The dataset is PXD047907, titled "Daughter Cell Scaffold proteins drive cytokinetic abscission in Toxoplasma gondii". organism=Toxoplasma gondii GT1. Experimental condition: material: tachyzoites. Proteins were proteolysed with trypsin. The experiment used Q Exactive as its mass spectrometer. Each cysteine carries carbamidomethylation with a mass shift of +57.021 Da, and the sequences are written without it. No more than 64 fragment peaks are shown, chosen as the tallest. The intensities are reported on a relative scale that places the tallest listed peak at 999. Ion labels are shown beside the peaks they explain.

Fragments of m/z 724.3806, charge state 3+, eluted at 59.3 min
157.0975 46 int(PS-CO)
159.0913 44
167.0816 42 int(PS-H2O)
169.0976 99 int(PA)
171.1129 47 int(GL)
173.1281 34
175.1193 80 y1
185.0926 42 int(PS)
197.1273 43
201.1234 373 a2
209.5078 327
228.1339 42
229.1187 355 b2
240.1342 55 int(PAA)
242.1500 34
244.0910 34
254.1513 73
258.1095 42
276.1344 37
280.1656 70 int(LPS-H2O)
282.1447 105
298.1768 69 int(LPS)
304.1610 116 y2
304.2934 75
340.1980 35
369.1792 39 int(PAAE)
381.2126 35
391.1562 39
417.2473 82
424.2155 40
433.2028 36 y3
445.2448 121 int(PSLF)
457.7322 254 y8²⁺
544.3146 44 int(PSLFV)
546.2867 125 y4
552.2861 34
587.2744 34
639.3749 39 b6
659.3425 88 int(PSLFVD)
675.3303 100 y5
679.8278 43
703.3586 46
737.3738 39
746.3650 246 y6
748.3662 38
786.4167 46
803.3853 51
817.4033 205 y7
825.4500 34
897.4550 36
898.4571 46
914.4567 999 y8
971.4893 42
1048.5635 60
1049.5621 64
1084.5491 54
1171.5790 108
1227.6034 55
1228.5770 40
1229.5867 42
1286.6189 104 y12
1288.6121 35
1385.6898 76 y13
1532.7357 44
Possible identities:
1. DLLPSLFVDSGLPAAELEER [99%]
Mods: none
Theoretical neutral mass: 2170.1158 Da
Mass error: +1.9 ppm
Cleavages seen: 12 of 19
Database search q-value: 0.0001